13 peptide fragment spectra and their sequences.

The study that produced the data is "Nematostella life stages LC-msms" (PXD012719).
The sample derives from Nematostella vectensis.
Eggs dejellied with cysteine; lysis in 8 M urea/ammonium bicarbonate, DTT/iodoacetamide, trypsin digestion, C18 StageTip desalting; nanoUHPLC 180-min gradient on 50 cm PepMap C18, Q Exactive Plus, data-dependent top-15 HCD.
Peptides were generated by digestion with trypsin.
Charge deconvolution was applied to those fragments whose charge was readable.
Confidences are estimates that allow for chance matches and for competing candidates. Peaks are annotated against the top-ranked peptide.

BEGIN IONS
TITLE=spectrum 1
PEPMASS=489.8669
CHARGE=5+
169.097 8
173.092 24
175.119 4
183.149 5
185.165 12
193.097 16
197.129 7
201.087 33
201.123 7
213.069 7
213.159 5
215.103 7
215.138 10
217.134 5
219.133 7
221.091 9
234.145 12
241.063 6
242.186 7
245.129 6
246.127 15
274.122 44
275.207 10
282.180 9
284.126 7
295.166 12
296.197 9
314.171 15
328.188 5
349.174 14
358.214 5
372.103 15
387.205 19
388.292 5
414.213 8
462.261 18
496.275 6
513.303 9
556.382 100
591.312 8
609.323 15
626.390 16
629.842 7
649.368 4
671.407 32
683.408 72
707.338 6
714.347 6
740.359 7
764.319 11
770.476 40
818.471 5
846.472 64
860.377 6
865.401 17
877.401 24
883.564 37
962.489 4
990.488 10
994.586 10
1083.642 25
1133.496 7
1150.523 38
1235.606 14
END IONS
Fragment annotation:
- 246.127: a2
- 274.122: b2
- 275.207: y2
- 282.180: internal-PAL
- 284.126: internal-DPA
- 314.171: internal-AEI
- 328.188: internal-IVD
- 387.205: b3
- 388.292: y3
- 556.382: y5
- 671.407: y6
- 770.476: y7
- 883.564: y8
- 994.586: y9-H2O
- 1083.642: y10
- 1133.496: b10-NH3
- 1150.523: b10
Candidate peptides:
1. LC[Carbamidomethyl]LYDGKEGNLVAEIVDPALKK | 0.90

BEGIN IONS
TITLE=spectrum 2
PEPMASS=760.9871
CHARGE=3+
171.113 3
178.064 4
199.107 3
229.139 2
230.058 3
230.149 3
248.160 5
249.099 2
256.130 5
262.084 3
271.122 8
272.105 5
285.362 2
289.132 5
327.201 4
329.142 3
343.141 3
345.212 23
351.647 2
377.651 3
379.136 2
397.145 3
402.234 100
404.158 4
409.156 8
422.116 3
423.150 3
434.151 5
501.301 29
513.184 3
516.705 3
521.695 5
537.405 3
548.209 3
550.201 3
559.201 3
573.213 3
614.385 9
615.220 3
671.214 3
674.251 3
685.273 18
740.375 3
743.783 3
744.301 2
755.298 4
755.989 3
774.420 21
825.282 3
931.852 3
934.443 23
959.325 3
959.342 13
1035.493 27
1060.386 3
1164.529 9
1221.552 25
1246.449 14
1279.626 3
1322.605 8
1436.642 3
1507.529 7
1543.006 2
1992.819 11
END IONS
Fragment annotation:
- 171.113: internal-PT-CO
- 199.107: internal-PT
- 230.149: y2-H2O
- 248.160: y2
- 256.130: internal-GPT
- 262.084: internal-TC[Carbamidomethyl]
- 271.122: b2-H2O
- 272.105: b2-NH3
- 289.132: b2
- 327.201: y3-H2O
- 343.141: b6²⁺
- 345.212: y3
- 397.145: internal-DGSH
- 402.234: y4
- 404.158: b3
- 422.116: internal-TC[Carbamidomethyl]C[Carbamidomethyl]
- 423.150: b7²⁺
- 434.151: internal-C[Carbamidomethyl]C[Carbamidomethyl]L
- 501.301: y5
- 513.184: internal-HC[Carbamidomethyl]NT
- 521.695: b9-H2O²⁺
- 548.209: b5
- 550.201: b10-H2O²⁺
- 559.201: b10²⁺
- 614.385: y6
- 615.220: b11-NH3²⁺
- 674.251: b12²⁺
- 685.273: b6
- 755.298: prec-NH3³⁺
- 774.420: y7
- 825.282: b14-H2O²⁺
- 931.852: b16-NH3²⁺
- 934.443: y8
- 959.342: b8
- 1035.493: y9
- 1060.386: b9
- 1164.529: y10
- 1221.552: y11
- 1246.449: b11
- 1322.605: y12
- 1436.642: y13
- 1507.529: b13
- 1992.819: y18
Candidate peptides:
1. C[Carbamidomethyl]KDGSHC[Carbamidomethyl]NTGETC[Carbamidomethyl]C[Carbamidomethyl]LVGPTK | 0.99

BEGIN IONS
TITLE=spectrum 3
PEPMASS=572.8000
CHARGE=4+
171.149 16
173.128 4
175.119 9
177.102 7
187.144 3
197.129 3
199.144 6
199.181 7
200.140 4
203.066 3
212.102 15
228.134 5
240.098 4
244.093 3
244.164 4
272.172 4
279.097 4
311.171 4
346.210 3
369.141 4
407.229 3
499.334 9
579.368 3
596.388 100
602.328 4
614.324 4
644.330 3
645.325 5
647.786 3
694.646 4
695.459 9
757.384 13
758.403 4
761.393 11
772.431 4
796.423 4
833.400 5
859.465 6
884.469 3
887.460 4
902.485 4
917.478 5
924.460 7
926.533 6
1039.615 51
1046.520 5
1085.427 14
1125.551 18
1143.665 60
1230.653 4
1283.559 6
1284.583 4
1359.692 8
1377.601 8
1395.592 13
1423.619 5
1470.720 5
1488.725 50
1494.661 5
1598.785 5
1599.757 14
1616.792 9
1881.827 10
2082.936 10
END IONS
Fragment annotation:
- 171.149: a2
- 175.119: y1
- 199.144: b2
- 311.171: internal-PNV
- 499.334: y4
- 596.388: y5
- 695.459: y6
- 1283.559: b11
- 1494.661: b13
Candidate peptides:
1. VVDQGFNHQEEPNVVPPVKR | 0.90

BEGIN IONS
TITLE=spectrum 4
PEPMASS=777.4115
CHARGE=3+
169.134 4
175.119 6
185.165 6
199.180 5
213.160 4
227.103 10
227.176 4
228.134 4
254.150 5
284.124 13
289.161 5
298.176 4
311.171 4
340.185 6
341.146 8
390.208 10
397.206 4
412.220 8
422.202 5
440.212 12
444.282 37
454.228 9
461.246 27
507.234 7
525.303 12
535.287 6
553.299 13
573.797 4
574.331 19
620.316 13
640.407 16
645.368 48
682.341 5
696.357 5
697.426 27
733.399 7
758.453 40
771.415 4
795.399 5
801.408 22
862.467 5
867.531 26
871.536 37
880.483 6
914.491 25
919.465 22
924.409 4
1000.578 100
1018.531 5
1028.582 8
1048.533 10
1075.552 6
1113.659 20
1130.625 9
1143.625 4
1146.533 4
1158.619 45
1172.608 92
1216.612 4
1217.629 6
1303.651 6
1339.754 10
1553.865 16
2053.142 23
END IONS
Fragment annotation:
- 175.119: y1
- 228.134: internal-IGG
- 254.150: internal-PGV
- 311.171: internal-PGVG
- 440.212: internal-PGVGE
- 507.234: y5
- 553.299: internal-PGVGEI
- 620.316: y6
- 733.399: y7
- 771.415: prec-H2O³⁺
- 801.408: b7
- 914.491: b8
- 919.465: y9
- 1018.531: y10
- 1075.552: y11
- 1130.625: a10
- 1158.619: b10
- 1172.608: y12
- 1303.651: y13
Candidate peptides:
1. RLTESVDLLMPGVGEIIGGSMR | 0.99

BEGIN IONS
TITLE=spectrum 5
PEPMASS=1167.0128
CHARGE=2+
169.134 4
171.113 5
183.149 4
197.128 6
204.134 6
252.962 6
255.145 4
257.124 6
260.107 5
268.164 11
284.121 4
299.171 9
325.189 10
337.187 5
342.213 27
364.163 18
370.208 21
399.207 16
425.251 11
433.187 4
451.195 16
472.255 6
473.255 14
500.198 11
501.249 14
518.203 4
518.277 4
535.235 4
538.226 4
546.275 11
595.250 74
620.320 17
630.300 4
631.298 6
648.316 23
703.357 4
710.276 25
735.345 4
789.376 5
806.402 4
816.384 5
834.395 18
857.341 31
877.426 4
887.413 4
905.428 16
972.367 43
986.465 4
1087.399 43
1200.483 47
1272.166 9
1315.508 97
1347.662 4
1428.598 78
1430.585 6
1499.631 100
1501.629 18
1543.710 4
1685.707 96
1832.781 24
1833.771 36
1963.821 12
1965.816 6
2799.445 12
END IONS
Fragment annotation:
- 171.113: b2
- 204.134: y2
- 260.107: internal-GAM
- 299.171: b4
- 342.213: a5
- 364.163: y3
- 370.208: b5
- 433.187: y4-H2O
- 451.195: y4
- 473.255: a6
- 501.249: b6
- 518.277: internal-FWAL
- 538.226: y5
- 595.250: y6
- 620.320: a7
- 630.300: b7-H2O
- 648.316: b7
- 710.276: y7
- 806.402: a8
- 816.384: b8-H2O
- 834.395: b8
- 857.341: y8
- 905.428: b9
- 972.367: y9
- 1087.399: y10
- 1200.483: y11
- 1315.508: y12
- 1428.598: y13
- 1499.631: y14
- 1685.707: y15
- 1832.781: y16
- 1833.771: y16+i
- 1963.821: y17
Candidate peptides:
1. GLAGAMFWALDLDDFDGSSC[Carbamidomethyl]GK | 0.99

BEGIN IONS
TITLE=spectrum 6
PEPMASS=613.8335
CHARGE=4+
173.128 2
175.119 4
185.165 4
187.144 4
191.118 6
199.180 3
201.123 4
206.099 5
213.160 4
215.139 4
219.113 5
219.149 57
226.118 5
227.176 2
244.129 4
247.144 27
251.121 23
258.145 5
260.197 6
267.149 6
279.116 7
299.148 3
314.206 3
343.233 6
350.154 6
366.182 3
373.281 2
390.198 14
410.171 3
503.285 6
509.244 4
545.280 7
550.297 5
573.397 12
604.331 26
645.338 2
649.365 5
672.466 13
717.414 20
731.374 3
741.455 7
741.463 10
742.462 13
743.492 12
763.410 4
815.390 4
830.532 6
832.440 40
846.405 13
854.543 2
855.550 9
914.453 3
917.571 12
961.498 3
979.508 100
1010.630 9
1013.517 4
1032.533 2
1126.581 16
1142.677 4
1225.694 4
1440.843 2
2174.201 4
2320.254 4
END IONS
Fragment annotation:
- 187.144: y3²⁺
- 251.121: a2
- 258.145: internal-SAV
- 260.197: y2
- 279.116: b2
- 314.206: internal-SLI
- 350.154: b3
- 366.182: internal-FAF
- 373.281: y3
- 573.397: y5
- 672.466: y6
- 830.532: y8
- 846.405: b15-H2O²⁺
- 917.571: y9
- 1142.677: y11
- 2174.201: y20
Candidate peptides:
1. MFAFVDKDKDLPQSSAVSLILK | 0.90

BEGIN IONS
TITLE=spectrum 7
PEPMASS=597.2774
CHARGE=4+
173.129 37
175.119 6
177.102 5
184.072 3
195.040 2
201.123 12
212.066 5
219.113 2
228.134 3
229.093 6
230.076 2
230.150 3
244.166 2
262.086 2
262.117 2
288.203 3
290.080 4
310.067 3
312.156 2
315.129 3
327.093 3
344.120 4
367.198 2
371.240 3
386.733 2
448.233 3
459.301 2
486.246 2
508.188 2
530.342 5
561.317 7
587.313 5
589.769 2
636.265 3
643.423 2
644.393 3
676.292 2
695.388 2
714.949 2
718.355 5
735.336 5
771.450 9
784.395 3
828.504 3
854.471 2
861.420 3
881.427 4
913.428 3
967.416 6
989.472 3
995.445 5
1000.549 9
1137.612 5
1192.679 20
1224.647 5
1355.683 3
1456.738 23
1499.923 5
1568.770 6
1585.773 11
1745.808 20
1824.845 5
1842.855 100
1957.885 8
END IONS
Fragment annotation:
- 173.129: a2
- 175.119: y1
- 201.123: b2
- 228.134: internal-IN
- 229.093: internal-NN
- 230.076: internal-ND
- 262.086: internal-C[Carbamidomethyl]E-CO
- 290.080: internal-C[Carbamidomethyl]E
- 344.120: internal-NND
- 486.246: y13³⁺
- 530.342: y4
- 828.504: y7
- 913.428: y16-NH3²⁺
- 1000.549: y9
- 1137.612: y10
- 1224.647: y11
- 1355.683: y12
- 1456.738: y13
- 1585.773: y14
- 1745.808: y15
- 1824.845: y16-H2O
- 1842.855: y16
- 1957.885: y17
Candidate peptides:
1. SINNDPC[Carbamidomethyl]ETMSHGDALNNIKR | 0.99

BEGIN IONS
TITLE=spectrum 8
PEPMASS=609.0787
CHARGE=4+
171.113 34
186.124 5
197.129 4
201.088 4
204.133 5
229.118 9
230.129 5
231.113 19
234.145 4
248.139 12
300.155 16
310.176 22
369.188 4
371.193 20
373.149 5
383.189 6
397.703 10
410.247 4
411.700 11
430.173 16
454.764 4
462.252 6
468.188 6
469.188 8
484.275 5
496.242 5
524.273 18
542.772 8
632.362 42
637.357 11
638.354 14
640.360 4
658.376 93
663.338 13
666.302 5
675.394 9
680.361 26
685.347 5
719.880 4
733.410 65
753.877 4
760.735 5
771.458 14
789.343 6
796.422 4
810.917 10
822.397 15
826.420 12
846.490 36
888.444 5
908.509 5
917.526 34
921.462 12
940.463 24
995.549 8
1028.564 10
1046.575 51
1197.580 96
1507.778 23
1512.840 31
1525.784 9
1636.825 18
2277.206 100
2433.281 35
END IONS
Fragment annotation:
- 186.124: a3
- 411.700: b8²⁺
- 454.764: y8²⁺
- 542.772: b10²⁺
- 640.360: y6-H2O
- 658.376: y6
- 663.338: b12²⁺
- 675.394: y12²⁺
- 719.880: b13²⁺
- 771.458: y7
- 822.397: b8
- 921.462: b9
- 995.549: y9
- 1507.778: b14-H2O
- 1512.840: y13
- 1525.784: b14
- 2277.206: y20
Candidate peptides:
1. GVGPMKDHVYLQLSHLPAETLK | 0.90

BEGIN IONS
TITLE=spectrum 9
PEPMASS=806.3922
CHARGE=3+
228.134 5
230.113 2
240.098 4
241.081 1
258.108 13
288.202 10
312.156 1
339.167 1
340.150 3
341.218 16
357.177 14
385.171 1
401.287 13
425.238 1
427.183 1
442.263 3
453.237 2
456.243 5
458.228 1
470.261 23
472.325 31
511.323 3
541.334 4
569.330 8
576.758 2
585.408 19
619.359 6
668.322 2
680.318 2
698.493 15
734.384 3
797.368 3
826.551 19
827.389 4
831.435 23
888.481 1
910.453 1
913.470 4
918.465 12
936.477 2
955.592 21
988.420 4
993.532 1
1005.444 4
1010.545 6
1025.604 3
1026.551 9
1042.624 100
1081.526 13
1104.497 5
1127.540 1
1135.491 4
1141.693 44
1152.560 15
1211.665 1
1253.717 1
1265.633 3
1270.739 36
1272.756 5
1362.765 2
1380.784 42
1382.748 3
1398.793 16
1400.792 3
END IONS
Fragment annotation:
- 228.134: y4-NH3²⁺
- 288.202: y2
- 619.359: y5
- 734.384: y6
- 831.435: y7
- 918.465: y8
- 988.420: b8-NH3
- 1005.444: b8
- 1081.526: y9
- 1135.491: b9-NH3
- 1152.560: y10
- 1265.633: y11
Candidate peptides:
1. NNQGYEWLFIAYSPDFSPIR | 0.90

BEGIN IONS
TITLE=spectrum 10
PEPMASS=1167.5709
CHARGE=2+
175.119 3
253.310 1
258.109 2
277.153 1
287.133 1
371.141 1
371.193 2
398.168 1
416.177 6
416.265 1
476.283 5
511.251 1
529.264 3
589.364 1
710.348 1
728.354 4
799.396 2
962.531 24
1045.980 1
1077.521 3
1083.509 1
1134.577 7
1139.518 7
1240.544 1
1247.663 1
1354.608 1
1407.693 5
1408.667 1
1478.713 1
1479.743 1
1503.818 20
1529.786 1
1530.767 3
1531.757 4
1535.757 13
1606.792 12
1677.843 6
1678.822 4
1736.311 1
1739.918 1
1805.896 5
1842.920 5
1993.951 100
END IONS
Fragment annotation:
- 175.119: y1
- 287.133: b3
- 371.193: internal-QEI
- 398.168: b4-H2O
- 416.177: b4
- 476.283: y4
- 511.251: b5-H2O
- 529.264: b5
- 589.364: y5
- 710.348: b7-H2O
- 728.354: b7
- 799.396: b8
- 962.531: y8
- 1134.577: y10
- 1247.663: y11
- 1354.608: b14-H2O
- 1407.693: y12
- 1478.713: y13
- 1535.757: y14
- 1606.792: y15
- 1677.843: y16
- 1805.896: y17
Candidate peptides:
1. SAQEIQAAGAC[Carbamidomethyl]IGDPFEISTIR | 0.99

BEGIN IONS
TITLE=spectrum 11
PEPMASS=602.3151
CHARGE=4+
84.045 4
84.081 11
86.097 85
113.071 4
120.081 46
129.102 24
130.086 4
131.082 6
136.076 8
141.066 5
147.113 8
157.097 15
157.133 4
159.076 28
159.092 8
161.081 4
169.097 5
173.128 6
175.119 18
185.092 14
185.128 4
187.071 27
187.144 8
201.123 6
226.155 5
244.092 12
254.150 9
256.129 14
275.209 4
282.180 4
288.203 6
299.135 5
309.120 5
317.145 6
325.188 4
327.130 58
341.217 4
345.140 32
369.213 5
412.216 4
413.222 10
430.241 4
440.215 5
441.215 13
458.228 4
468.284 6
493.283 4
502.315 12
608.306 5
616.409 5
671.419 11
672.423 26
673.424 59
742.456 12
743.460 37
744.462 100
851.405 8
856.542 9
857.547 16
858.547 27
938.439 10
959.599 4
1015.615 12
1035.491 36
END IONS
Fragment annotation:
- 84.081: K-NH3 immonium
- 86.097: L/I immonium
- 120.081: F immonium
- 129.102: y1-H2O
- 130.086: y1-NH3
- 147.113: y1
- 157.097: a2
- 159.092: W immonium
- 185.092: b2
- 256.129: b3
- 275.209: y2
- 282.180: internal-PAL
- 341.217: a4
- 369.213: b4
- 458.228: internal-VDKD
- 468.284: b5
- 493.283: y4
- 608.306: y5
- 851.405: y7
- 938.439: y8
- 1035.491: y9
Candidate peptides:
1. SPALVVDKDSVFIPSGWDSMKK | 0.99

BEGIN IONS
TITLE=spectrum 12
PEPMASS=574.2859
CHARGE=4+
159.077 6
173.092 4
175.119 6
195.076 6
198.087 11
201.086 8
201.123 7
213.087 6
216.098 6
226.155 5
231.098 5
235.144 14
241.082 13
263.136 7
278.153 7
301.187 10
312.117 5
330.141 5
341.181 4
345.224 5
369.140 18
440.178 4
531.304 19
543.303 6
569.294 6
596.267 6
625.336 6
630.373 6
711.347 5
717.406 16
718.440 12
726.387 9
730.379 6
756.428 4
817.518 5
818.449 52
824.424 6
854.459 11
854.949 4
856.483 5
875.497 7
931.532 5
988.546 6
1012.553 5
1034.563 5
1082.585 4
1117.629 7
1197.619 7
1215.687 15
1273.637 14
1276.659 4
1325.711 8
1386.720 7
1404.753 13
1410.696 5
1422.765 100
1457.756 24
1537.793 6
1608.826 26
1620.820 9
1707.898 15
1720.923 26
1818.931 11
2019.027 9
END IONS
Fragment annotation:
- 231.098: a2
- 241.082: b2-H2O
- 278.153: y2
- 341.181: internal-DPK
- 369.140: b3-H2O
- 440.178: b4-H2O
- 569.294: internal-PKDLD
- 625.336: y5
- 726.387: y6
- 854.459: y15²⁺
- 1082.585: y9
- 1197.619: y10
- 1325.711: y11
- 1404.753: y12-H2O
- 1422.765: y12
- 1537.793: y13
- 1608.826: y14
- 1707.898: y15
- 1818.931: y16-H2O
- 2019.027: y18-NH3
Candidate peptides:
1. EEQAEVADPKDLDKTSFLMK | 0.99

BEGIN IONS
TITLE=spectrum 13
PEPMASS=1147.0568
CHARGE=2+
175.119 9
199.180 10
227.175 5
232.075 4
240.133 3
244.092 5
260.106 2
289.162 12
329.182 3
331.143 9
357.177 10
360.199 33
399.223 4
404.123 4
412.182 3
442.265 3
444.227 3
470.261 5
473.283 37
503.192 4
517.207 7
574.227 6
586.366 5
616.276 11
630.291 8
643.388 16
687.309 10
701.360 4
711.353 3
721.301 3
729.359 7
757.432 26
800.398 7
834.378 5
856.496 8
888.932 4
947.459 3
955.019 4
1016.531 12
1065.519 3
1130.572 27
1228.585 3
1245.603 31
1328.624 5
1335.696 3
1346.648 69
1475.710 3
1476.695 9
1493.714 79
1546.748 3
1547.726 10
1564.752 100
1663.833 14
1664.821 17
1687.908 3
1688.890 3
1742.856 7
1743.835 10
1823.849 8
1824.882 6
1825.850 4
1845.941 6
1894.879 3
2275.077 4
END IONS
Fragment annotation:
- 175.119: y1
- 199.180: a2
- 227.175: b2
- 232.075: internal-AC[Carbamidomethyl]
- 244.092: internal-GDA
- 260.106: internal-C[Carbamidomethyl]V
- 289.162: y2
- 331.143: internal-AC[Carbamidomethyl]V
- 357.177: internal-IGDA
- 360.199: y3
- 399.223: b4
- 404.123: internal-GDAC[Carbamidomethyl]
- 442.265: a5
- 470.261: b5
- 473.283: y4
- 586.366: y5
- 630.291: b6
- 643.388: y6
- 701.360: a7
- 711.353: b7-H2O
- 729.359: b7
- 757.432: y7
- 800.398: b8
- 856.496: y8
- 947.459: b9
- 1016.531: y9
- 1130.572: y10
- 1245.603: y11
- 1346.648: y12
- 1475.710: y13-H2O
- 1476.695: y13-NH3
- 1493.714: y13
- 1546.748: y14-H2O
- 1547.726: y14-NH3
- 1564.752: y14
- 1663.833: y15
- 1823.849: y16
- 1894.879: y17
Candidate peptides:
1. LIGDAC[Carbamidomethyl]VAFTDNC[Carbamidomethyl]VNGIIANR | 0.99